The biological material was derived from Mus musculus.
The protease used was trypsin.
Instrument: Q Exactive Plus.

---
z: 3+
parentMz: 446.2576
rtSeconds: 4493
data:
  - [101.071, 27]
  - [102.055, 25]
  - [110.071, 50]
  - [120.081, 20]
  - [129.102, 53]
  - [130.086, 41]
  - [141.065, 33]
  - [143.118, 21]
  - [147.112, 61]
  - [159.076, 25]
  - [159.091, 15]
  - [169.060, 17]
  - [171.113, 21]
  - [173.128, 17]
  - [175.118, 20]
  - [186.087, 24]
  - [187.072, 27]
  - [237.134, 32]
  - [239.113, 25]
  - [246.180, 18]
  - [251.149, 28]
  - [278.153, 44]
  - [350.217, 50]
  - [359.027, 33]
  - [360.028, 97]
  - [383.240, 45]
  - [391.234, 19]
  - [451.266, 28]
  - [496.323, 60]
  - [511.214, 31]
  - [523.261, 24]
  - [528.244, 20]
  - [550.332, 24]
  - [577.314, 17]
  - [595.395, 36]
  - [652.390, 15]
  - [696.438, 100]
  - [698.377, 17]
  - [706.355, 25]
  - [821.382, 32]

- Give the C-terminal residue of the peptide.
  K, lysine.

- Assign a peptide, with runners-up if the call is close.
  LGQDNITVLHVK
Estimated confidence: 99%

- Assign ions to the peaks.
  147.11 = y1+, 246.18 = y2+, 383.24 = y3+, 496.32 = y4+, 595.40 = y5+, 696.44 = y6+, 171.11 = b2+, 528.24 = b5+, 129.10 = y1-H2O+, 130.09 = y1-NH3+, 511.21 = b5-NH3+, 143.12 = a2+, 350.22 = int VLH, 451.27 = int TVLH, 101.07 = immonium Q, 110.07 = immonium H